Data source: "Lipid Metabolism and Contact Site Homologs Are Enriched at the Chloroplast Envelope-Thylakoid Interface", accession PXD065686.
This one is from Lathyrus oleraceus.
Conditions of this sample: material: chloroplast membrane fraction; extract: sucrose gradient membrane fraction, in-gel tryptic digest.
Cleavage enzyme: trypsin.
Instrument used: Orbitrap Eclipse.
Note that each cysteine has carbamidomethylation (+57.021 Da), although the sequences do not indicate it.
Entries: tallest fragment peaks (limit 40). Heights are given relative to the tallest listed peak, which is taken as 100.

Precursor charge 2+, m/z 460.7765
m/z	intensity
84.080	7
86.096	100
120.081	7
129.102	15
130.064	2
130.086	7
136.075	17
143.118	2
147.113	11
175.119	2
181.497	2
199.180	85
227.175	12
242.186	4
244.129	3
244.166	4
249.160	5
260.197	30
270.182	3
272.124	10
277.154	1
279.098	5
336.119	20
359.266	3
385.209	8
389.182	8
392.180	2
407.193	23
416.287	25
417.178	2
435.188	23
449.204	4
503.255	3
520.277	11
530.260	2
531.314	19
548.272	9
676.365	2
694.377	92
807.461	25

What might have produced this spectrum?
LLYDGVIK (0.99)

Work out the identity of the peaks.
86.096: L/I immonium; 694.377: y6+; 199.180: a2+; 260.197: y2+; 807.461: y7+; 416.287: y4+; 435.188: int. YDGV; 336.119: int. YDG; 531.314: y5+; 136.075: Y immonium; 129.102: y1-H2O+; 227.175: b2+; 147.113: y1+; 272.124: int. DGV; 385.209: int. DGVI; 130.086: y1-NH3+; 84.080: K-NH3 immonium; 249.160: int. LY-CO; 279.098: int. YD; 242.186: y2-H2O+; 449.204: int. LYDG; 270.182: int. GVI; 359.266: y3+; 676.365: y6-H2O+; 392.180: int. LYD; 277.154: int. LY

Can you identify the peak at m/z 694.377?
m/z 694.377, ion y6+, the last 6 residues (YDGVIK), charge 1+.

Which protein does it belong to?
NAD(P)H-quinone oxidoreductase subunit M, chloroplastic (KIW84_052564, A0A9D5AC36, Pisum sativum), residues 177 to 184.

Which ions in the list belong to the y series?
y1, y2, y3, y4, y5, y6 and y7.